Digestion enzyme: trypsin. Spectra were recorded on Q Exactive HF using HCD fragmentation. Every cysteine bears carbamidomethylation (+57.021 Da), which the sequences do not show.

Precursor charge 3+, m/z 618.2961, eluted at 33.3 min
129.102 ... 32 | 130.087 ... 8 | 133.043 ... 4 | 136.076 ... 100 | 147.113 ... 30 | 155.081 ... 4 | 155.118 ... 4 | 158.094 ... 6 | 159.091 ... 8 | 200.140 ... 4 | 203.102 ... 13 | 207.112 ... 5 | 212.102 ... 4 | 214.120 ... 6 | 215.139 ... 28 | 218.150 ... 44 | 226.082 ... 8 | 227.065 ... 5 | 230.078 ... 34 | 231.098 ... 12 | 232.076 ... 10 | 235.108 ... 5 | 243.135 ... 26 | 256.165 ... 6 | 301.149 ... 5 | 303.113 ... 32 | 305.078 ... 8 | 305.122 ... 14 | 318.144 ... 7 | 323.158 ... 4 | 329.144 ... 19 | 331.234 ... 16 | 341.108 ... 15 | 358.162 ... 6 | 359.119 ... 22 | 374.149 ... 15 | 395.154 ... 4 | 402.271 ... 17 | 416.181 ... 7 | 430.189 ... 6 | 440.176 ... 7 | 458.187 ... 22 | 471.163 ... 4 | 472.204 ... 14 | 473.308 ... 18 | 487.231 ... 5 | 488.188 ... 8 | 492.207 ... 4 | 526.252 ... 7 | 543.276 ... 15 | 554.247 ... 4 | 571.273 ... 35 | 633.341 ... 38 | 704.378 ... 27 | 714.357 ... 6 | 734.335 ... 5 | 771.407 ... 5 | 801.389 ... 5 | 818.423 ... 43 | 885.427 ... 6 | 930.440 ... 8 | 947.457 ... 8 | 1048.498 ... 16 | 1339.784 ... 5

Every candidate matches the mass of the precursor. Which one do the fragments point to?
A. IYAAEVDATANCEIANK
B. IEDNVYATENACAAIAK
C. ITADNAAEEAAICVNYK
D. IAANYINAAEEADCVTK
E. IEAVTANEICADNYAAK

B, namely IEDNVYATENACAAIAK. Matched fragment ions of the b and y series: 1 for A, 15 for B, 2 for C, 2 for D and 3 for E.

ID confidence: secure, 99%
What each peak is:
  129.102 y1-H2O
  130.087 y1-NH3
  133.043 C(cam) immonium
  136.076 Y immonium
  147.113 y1
  200.140 y2-H2O
  203.102 int. TE-CO
  207.112 int. YA-CO
  214.120 int. NV
  215.139 a2
  218.150 y2
  230.078 int. DN
  231.098 int. TE
  232.076 int. AC
  235.108 int. YA
  243.135 b2
  256.165 int. AAI
  303.113 int. ACA
  329.144 int. DNV
  331.234 y3
  341.108 int. EDN-H2O
  358.162 b3
  359.119 int. EDN
  374.149 int. ACAA
  402.271 y4
  458.187 int. EDNV
  472.204 b4
  473.308 y5
  492.207 int. DNVY
  543.276 a5
  554.247 b5-NH3
  571.273 b5
  633.341 y6
  704.378 y7
  734.335 b6
  801.389 y8-NH3
  818.423 y8
  930.440 y9-NH3
  947.457 y9
  1048.498 y10